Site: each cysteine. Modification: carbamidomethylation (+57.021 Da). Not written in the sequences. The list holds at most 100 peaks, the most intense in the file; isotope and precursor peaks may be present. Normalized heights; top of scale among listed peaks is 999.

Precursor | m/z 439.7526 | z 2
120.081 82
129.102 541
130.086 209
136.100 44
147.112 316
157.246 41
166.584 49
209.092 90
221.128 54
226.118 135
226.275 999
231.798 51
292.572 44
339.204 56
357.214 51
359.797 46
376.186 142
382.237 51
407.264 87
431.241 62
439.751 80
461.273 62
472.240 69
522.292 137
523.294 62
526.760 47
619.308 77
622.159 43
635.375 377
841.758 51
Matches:
1) DKLDFIK (99%)
Precursor error: -0.3 ppm
Matched intensity: 61%
Bond coverage: 6 of 6
Neutral mass: 877.491 Da
Interpreted peaks:
147.112  y1
407.264  y3
522.292  y4
635.375  y5
382.237  y6^2
357.214  b3
472.240  b4
619.308  b5
129.102  y1-18
130.086  y1-17
226.118  b2-18
339.204  b3-18
431.241  prec-17^2
439.751  prec^2
376.186  internal LDF
120.081  F immonium
523.294  y4 M+1

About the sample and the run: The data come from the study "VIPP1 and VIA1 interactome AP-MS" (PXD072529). The study's record names Synechocystis sp. PCC 6803 and Chlamydomonas reinhardtii. Conditions of this sample: extract: co-immunoprecipitation eluate, in-gel trypsin digest. Digested with trypsin. Spectra were acquired by HCD fragmentation.